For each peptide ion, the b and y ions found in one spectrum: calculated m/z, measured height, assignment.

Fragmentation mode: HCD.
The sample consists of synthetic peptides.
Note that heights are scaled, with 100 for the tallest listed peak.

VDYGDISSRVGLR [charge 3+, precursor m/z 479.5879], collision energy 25
(669.344, 66) "y12^2"
(611.831, 100) "y11^2"
(530.299, 30) "y10^2"
(501.788, 5) "y9^2"
(444.275, 9) "y8^2"
(387.733, 2) "y7^2"
(215.103, 15) "b2"

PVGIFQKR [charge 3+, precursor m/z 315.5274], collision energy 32
(748.446, 43) "y6"
(691.425, 9) "y5"
(578.341, 100) "y4"
(431.272, 45) "y3"
(424.261, 1) "y7^2"
(374.727, 8) "y6^2"
(367.234, 10) "b4"
(346.216, 3) "y5^2"
(303.214, 32) "y2"
(289.674, 13) "y4^2"
(254.150, 54) "b3"
(197.128, 18) "b2"
(175.119, 63) "y1"

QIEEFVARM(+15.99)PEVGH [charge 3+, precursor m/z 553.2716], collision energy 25
(912.436, 2) "y8"
(765.375, 7) "y13^2"
(751.869, 2) "b13^2"
(708.832, 100) "y12^2"
(685.297, 4) "y6"
(644.311, 53) "y11^2"
(579.790, 83) "y10^2"
(538.262, 19) "y5"
(506.256, 64) "y9^2"
(456.721, 69) "y8^2"
(441.209, 1) "y4"
(421.203, 15) "y7^2"
(371.193, 2) "b3"
(312.167, 10) "y3"
(269.635, 4) "y5^2"
(242.150, 13) "b2"
(213.098, 15) "y2"
(156.077, 26) "y1"

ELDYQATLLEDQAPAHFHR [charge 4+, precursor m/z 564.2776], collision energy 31
(1207.560, 4) "y10"
(1078.518, 8) "y9"
(963.491, 6) "y8"
(934.452, 5) "b8"
(898.429, 6) "b16^2"
(835.432, 20) "y7"
(821.368, 9) "b7"
(767.892, 10) "y13^2"
(764.395, 100) "y6"
(720.320, 11) "b6"
(717.368, 28) "y12^2"
(667.342, 11) "y5"
(660.826, 78) "y11^2"
(649.283, 9) "b5"
(604.284, 79) "y10^2"
(596.305, 15) "y4"
(539.763, 42) "y9^2"
(482.249, 12) "y8^2"
(459.246, 17) "y3"
(440.886, 3) "y11^3"
(418.220, 23) "y7^2"
(382.701, 31) "y6^2"
(358.161, 13) "b3"
(312.178, 17) "y2"
(298.656, 6) "y4^2"
(243.134, 17) "b2"
(175.119, 27) "y1"

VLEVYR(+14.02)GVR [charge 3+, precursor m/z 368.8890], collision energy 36
(892.500, 1) "y7"
(831.472, 3) "b7"
(664.389, 2) "y5"
(503.296, 84) "y8^2"
(446.754, 100) "y7^2"
(382.232, 65) "y6^2"
(342.202, 7) "b3"
(332.698, 14) "y5^2"
(331.209, 66) "y3"
(274.187, 7) "y2"
(251.166, 5) "y4^2"
(213.160, 11) "b2"
(175.119, 89) "y1"

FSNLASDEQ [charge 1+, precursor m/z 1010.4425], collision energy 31
(864.373, 8) "b8"
(735.331, 10) "b7"
(549.215, 18) "y5"
(533.272, 33) "b5"
(478.178, 22) "y4"
(462.235, 45) "b4"
(391.146, 13) "y3"
(349.151, 100) "b3"
(276.119, 11) "y2"
(235.108, 12) "b2"
(147.076, 33) "y1"